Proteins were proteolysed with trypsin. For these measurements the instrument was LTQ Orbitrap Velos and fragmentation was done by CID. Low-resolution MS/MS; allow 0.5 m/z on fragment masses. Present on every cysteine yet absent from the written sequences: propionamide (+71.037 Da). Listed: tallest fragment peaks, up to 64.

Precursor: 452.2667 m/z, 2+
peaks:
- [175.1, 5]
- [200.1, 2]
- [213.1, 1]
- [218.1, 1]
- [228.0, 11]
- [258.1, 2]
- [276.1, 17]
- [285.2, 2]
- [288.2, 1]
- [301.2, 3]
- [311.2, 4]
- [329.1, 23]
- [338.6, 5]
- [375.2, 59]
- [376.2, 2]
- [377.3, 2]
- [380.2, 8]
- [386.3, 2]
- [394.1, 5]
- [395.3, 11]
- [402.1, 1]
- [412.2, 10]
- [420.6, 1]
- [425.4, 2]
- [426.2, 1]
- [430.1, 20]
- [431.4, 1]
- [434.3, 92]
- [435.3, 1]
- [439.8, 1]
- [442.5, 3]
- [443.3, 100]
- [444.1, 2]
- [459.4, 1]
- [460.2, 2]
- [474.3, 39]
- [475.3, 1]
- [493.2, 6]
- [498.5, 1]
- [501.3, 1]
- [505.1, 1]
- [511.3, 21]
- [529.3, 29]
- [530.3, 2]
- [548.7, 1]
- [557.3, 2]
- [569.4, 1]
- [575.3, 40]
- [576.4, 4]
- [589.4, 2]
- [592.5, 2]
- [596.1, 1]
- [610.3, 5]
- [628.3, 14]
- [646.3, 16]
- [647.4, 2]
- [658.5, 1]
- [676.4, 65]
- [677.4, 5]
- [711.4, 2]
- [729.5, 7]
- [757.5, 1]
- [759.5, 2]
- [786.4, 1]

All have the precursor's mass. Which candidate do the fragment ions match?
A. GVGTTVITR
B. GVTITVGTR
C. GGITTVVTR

C fits best. b and y ion matches: 5 for A, 6 for B and 15 for C.

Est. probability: 0.99
Fragment assignments: {"prec-H2O++": 443.3, "y6": 676.4, "y3": 375.2, "y5": 575.3, "y4": 474.3, "b6": 529.3, "b4": 329.1, "b6-H2O": 511.3, "b5": 430.1, "y2": 276.1, "b7": 628.3, "y7++": 395.3, "b3": 228.0, "b5-H2O": 412.2, "b8": 729.5, "b7-H2O": 610.3, "y1": 175.1, "y6 isotope": 677.4, "y6++": 338.6, "b4-H2O": 311.2, "y5 isotope": 576.4, "a4": 301.2, "a3": 200.1, "y2-H2O": 258.1, "b6 isotope": 530.3, "y3 isotope": 376.2, "y4 isotope": 475.3}